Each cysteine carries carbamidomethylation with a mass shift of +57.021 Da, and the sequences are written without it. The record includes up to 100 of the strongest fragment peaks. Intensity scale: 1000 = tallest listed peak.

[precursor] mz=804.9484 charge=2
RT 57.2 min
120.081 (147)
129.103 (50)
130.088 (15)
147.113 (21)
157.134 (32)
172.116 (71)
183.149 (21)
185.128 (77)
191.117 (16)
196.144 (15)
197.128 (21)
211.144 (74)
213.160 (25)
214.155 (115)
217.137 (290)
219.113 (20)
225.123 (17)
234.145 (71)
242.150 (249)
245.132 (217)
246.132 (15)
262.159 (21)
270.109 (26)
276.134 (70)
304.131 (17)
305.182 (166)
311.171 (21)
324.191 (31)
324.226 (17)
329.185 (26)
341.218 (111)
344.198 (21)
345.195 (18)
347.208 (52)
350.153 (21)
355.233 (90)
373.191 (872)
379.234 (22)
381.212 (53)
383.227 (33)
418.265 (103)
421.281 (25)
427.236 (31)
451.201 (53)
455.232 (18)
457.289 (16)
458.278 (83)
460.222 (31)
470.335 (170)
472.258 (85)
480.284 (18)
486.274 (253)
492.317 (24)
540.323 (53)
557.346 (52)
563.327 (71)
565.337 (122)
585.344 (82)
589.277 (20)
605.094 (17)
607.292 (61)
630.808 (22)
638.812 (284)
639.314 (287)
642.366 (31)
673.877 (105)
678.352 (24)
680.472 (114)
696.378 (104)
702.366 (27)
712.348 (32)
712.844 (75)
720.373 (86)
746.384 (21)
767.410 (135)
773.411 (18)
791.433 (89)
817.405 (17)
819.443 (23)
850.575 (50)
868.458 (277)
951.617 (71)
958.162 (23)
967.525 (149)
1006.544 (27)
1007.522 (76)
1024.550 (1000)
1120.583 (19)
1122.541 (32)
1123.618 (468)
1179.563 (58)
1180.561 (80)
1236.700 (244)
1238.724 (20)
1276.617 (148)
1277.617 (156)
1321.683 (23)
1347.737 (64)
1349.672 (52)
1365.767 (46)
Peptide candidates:
* MLQLVGVTAMFIASK - confident, 99%
Modified residues: none
Elemental formula: C73H125N17O19S2
Monoisotopic mass: 1607.8779 Da
Error: +2.7 ppm
Matched intensity: 66%
Cleavages seen: 13 of 14
Protein's organism: Homo sapiens
Precursor neutral mass: 1607.882 Da
Order not shown by the fragments: M1-L2
Ion assignments:
| m/z | ion |
|---|---|
| 147.113 | y1 |
| 234.145 | y2 |
| 305.182 | y3 |
| 418.265 | y4 |
| 565.337 | y5 |
| 696.378 | y6 |
| 767.410 | y7 |
| 868.458 | y8 |
| 967.525 | y9 |
| 1024.550 | y10 |
| 1123.618 | y11 |
| 1236.700 | y12 |
| 245.132 | b2 |
| 373.191 | b3 |
| 486.274 | b4 |
| 585.344 | b5 |
| 642.366 | b6 |
| 129.103 | y1-H2O |
| 130.088 | y1-NH3 |
| 1006.544 | y10-H2O |
| 1007.522 | y10-NH3 |
| 1347.737 | y13-NH3 |
| 673.877 | y13-H2O++ |
| 217.137 | a2 |
| 345.195 | a3 |
| 458.278 | a4 |
| 557.346 | a5 |
| 157.134 | int(IA-CO) |
| 185.128 | int(IA) |
| 213.160 | int(LV) |
| 214.155 | int(LQ-CO) |
| 242.150 | int(LQ) |
| 304.131 | int(TAM) |
| 329.185 | int(GVTA) |
| 341.218 | int(QLV) |
| 350.153 | int(AMF) |
| 355.233 | int(LQL) |
| 451.201 | int(TAMF) |
| 120.081 | imm(F) |

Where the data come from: The material is from Homo sapiens. Proteins were cut into peptides with trypsin. The fragments were produced by HCD.